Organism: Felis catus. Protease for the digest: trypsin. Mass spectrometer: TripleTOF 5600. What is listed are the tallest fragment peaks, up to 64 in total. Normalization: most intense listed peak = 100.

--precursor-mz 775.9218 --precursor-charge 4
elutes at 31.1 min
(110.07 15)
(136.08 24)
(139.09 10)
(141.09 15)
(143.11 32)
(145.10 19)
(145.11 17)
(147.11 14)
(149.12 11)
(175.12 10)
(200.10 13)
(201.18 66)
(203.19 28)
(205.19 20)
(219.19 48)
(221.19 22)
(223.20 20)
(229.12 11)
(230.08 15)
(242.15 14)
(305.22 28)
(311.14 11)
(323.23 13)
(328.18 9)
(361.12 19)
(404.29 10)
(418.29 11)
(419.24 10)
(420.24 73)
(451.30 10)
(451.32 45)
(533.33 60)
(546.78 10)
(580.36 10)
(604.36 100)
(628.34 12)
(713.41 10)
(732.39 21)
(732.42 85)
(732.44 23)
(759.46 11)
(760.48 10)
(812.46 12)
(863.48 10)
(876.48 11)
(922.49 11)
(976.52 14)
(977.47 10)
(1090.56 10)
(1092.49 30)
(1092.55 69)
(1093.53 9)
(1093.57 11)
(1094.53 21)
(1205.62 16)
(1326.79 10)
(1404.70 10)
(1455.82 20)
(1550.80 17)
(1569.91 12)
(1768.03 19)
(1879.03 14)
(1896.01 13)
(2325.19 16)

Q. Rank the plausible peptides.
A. [+304.2054]-DLAQMNDLQAQLEEANK[+304.2054]EK[+304.2054] - 99%

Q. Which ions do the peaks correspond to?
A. 604.36 is b3 | 732.42 is b4 | 420.24 is b1 | 1092.55 is b7 | 533.33 is b2 | 451.32 is y1 | 1455.82 is y7 | 1768.03 is y10 | 1205.62 is b8 | 1879.03 is y11-NH3 | 1404.70 is b10 | 1326.79 is y6 | 580.36 is y2 | 863.48 is b5